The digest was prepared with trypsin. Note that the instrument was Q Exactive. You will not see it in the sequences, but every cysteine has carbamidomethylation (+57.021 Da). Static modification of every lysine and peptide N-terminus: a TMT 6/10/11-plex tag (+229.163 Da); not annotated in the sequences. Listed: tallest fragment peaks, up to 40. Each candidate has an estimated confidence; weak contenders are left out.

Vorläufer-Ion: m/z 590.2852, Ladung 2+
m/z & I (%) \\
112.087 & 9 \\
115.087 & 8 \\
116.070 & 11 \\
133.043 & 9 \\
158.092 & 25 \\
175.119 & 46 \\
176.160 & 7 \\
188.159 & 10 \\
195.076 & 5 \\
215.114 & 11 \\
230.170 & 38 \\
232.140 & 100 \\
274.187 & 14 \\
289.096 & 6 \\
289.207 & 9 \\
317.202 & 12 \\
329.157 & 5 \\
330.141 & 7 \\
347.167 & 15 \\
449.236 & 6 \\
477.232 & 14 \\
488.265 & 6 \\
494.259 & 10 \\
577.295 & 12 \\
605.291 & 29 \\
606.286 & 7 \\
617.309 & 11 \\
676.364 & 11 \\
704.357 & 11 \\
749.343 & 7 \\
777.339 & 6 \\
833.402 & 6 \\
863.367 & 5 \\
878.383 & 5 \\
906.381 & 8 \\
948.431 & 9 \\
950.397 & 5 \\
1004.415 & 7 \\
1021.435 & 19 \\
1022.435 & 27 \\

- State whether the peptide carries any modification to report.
  No modification to report.

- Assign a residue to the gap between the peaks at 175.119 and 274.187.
  With a residue mass of 99.068, valine (V) matches the gap of 99.068.

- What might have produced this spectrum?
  {"SGGGECEVR": 0.99}

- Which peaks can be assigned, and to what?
  112.087 is imm(R-NH3) | 133.043 is imm(C(cam)) | 158.092 is y(1)-NH3 | 175.119 is y(1) | 230.170 is intact tag | 274.187 is y(2) | 289.207 is a(1) | 317.202 is b(1) | 488.265 is b(4) | 617.309 is b(5) | 749.343 is a(6) | 777.339 is b(6) | 863.367 is y(8) | 878.383 is a(7) | 906.381 is b(7)